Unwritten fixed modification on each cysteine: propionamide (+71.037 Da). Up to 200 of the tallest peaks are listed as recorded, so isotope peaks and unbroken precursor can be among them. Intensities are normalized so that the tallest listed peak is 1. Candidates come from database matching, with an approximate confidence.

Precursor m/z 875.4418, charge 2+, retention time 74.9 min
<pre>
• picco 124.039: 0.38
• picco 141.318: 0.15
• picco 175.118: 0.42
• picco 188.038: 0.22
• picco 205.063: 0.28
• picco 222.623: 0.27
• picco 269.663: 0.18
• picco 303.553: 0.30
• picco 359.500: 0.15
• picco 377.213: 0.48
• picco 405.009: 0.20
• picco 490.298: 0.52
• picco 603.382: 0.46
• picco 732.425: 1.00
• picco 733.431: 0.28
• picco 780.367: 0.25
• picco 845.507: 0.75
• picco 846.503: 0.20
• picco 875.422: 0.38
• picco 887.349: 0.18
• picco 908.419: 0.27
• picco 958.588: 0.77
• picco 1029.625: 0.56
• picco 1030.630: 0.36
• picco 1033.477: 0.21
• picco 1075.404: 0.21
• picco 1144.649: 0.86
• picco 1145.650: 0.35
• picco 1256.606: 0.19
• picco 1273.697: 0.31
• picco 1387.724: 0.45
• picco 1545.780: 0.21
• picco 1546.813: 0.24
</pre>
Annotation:
175.118	y1 +R
377.213	y3 +TT
490.298	y4 +L
603.382	y5 +I
732.425	y6 +E
845.507	y7 +I
958.588	y8 +L
1029.625	y9 +A
1144.649	y10 +D
1273.697	y11 +E
1387.724	y12 +N
205.063	b2 +GM[Oxidation]
887.349	b9-H2O
733.431	y6 13C
846.503	y7 13C
1030.630	y9 13C
1145.650	y10 13C
Match: GM[Oxidation]GTNEDALIEILTTR (prob. 99%)
Modified residues: oxidation on M2
Elemental formula: C72H124N20O28S
Calculated mass: 1748.8615 Da
Precursor mass error: +4.3 ppm
Explained intensity: 68%
Bonds covered: 12 of 15
Observed mass: 1748.869 Da
Residues the ladder does not order: G1-M2, G3-T4

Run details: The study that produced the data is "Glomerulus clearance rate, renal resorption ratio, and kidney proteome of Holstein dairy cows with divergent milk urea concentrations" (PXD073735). In terms of species, the sample is from Bos taurus. The study asks why Holstein dairy cows with high milk urea concentrations have lower renal clearance of urea, uric acid and creatinine. It compares renal clearance and the kidney cortex and medulla proteome of 9 high-milk-urea cows with 9 low-milk-urea cows kept on the same diet. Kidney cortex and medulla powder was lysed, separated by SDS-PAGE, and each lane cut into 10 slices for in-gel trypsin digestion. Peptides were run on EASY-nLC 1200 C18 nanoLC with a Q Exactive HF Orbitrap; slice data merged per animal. Recorded for this sample: strain: German Holstein; material: kidney cortex and medulla; medium: total mixed ration, 15% crude protein. Protein digestion was performed with trypsin. Spectra were acquired on Q Exactive HF.